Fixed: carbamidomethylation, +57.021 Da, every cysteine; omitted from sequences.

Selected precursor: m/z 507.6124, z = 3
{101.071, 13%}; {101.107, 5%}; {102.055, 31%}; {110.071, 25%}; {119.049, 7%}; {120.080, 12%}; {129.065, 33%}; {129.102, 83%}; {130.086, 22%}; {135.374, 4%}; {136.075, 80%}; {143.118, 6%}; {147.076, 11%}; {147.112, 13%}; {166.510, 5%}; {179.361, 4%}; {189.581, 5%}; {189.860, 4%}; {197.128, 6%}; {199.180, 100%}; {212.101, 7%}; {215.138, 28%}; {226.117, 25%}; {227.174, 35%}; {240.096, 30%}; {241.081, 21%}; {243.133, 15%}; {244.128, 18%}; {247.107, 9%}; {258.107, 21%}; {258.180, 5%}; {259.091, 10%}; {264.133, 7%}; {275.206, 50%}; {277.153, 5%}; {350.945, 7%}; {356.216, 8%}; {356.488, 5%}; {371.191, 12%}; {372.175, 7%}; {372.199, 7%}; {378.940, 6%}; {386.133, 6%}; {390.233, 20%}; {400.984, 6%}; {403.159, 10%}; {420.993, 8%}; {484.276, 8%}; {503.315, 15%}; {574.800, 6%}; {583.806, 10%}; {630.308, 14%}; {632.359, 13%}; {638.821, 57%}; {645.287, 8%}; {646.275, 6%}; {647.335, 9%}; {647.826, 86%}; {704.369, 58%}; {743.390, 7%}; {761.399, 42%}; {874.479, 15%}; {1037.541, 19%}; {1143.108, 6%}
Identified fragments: 147.112 = y1, 275.206 = y2, 390.233 = y3, 503.315 = y4, 632.359 = y5, 761.399 = y6, 874.479 = y7, 1037.541 = y8, 647.826 = y10(2+), 704.369 = y11(2+), 227.174 = b2, 356.216 = b3, 484.276 = b4, 647.335 = b5, 129.102 = y1-18, 130.086 = y1-17, 258.180 = y2-17, 372.199 = y6-18(2+), 638.821 = y10-18(2+), 630.308 = b5-17, 743.390 = b6-17, 199.180 = a2, 215.138 = internal-LE-28, 240.096 = internal-EQ-18, 241.081 = internal-EE-18, 243.133 = internal-LE, 244.128 = internal-DK, 258.107 = internal-EQ, 259.091 = internal-EE, 277.153 = internal-YL, 371.191 = internal-LEQ, 372.175 = internal-LEE, 101.071 = immonium Q, 101.107 = immonium K, 102.055 = immonium E, 136.075 = immonium Y
Sequence: LLEQYLEELDKK - high
Monoisotopic mass: 1519.8134 Da | Cleavages seen: 11 of 11 | Neutral mass: 1519.815 Da | Order not shown by the fragments: none

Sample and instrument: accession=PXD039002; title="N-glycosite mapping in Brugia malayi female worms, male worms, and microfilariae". Sample species: Brugia malayi. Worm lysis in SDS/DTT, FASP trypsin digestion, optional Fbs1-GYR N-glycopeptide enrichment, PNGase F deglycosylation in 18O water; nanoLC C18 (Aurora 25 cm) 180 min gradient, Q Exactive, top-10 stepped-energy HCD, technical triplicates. Recorded for this sample: material: whole worms; time: adult male; treatment: PNGase F deglycosylation in 18O water; extract: total tryptic peptides (no enrichment). Enzymatic digestion was performed using trypsin. Note that the instrument was Q Exactive.